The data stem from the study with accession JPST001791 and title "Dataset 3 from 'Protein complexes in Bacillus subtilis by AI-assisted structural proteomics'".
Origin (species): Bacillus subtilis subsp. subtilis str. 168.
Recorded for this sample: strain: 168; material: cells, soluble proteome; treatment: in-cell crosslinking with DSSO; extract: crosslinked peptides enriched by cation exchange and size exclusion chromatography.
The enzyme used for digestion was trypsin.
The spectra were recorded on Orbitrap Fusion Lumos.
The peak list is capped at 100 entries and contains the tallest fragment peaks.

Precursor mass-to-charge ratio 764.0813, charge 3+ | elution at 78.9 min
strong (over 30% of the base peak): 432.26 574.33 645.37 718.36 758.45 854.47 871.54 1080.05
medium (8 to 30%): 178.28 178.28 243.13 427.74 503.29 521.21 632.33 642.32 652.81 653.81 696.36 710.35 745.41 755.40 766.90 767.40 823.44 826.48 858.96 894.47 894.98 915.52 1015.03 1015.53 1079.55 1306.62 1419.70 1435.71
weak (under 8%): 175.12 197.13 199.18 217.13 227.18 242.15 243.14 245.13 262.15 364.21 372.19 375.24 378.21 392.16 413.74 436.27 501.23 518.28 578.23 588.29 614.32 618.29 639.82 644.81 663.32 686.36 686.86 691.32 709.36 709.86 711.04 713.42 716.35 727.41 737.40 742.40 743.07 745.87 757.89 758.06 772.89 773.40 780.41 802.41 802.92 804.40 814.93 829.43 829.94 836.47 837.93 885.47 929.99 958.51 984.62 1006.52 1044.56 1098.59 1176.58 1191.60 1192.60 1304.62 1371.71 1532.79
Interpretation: LQKLETEDYDAIILAAAGLSR - 99%
Monoisotopic mass: 2289.2216 Da | Error: +0.2 ppm | Bonds covered: 13 of 20 | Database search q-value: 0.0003 | Protein: Porphobilinogen deaminase (hemC, P16616) | Residues: 155-175 | Organism: Bacillus subtilis | Order not fixed by the main ion series: L1-Q2, K3-T6, E7-D10
Annotation: 175.12 (y1+); 199.18 (internal-II-CO); 227.18 (internal-II); 242.15 (b2+); 243.13 (internal-LE); 243.14 (y5-H2O++); 262.15 (y2+); 375.24 (y3+); 432.26 (y4+); 436.27 (y9++); 503.29 (y5+); 574.33 (y6+); 618.29 (b10++); 644.81 (b11-H2O++); 645.37 (y7+); 653.81 (b11++); 710.35 (b12++); 713.42 (b6+); 757.89 (b13-H2O++); 758.45 (y8+); 766.90 (b13++); 767.40 (b13++ isotope); 780.41 (y15-H2O++); 823.44 (b14++); 858.96 (b15++); 871.54 (y9+); 885.47 (b16-H2O++); 894.47 (b16++); 894.98 (b16++ isotope); 929.99 (b17++); 958.51 (b18++); 984.62 (y10+); 1306.62 (b11+); 1419.70 (b12+); 1532.79 (b13+)